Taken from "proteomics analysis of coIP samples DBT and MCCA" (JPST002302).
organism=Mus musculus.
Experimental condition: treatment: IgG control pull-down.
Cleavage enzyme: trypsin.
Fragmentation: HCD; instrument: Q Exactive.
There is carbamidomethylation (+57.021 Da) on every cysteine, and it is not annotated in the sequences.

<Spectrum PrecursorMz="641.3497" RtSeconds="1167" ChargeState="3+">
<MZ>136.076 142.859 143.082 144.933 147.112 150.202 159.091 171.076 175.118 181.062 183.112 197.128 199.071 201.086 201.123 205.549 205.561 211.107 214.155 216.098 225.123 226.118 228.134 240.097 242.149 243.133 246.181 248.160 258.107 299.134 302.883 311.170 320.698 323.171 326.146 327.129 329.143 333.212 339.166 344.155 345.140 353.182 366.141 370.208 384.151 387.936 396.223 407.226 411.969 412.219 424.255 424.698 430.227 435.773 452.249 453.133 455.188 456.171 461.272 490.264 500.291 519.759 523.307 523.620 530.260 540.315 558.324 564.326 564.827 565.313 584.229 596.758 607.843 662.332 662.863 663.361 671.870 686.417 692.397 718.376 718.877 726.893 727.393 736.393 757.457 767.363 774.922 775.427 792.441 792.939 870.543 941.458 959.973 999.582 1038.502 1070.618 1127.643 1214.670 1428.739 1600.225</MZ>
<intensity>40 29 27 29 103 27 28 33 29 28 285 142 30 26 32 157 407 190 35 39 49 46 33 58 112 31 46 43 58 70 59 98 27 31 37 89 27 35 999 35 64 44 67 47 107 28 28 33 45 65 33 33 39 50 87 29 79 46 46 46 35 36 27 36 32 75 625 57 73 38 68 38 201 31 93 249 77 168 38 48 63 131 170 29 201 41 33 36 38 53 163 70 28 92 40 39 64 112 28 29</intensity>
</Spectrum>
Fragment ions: 147.112 = y1+, 246.181 = y2+, 333.212 = y3+, 461.272 = y5+, 558.324 = y6+, 686.417 = y7+, 757.457 = y8+, 870.543 = y9+, 435.773 = y9++, 999.582 = y10+, 500.291 = y10++, 1070.618 = y11+, 1127.643 = y12+, 564.326 = y12++, 1214.670 = y13+, 607.843 = y13++, 671.870 = y14++, 792.441 = y16++, 211.107 = b2+, 339.166 = b3+, 452.249 = b4+, 540.315 = y6-H2O+, 662.863 = y14-H2O++, 663.361 = y14-NH3++, 726.893 = y15-H2O++, 727.393 = y15-NH3++, 183.112 = a2+, 311.170 = a3+, 424.255 = a4+, 201.086 = int AE, 214.155 = int QL-CO, 216.098 = int QS, 225.123 = int EL-H2O, 226.118 = int PGA, 228.134 = int VQ, 240.097 = int GAE-H2O, 242.149 = int QL, 243.133 = int EL, 258.107 = int GAE, 326.146 = int QQS-H2O, 344.155 = int QQS, 345.140 = int SGAE, 370.208 = int QLQ, 412.219 = int PGASV, 564.827 = y12++ 13C, 792.939 = y16++ 13C
Best hit: (pyro)-QVQLQQSGAELAKPGASVK
Chance of being right: 99%
Other contenders: -
PTMs: cyclisation to pyroglutamate on the N-terminus | Theoretical neutral mass: 1921.0269 Da | Error: +0.2 ppm | Bond coverage: 16 of 18 | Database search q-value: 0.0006 | Observed mass: 1921.027 Da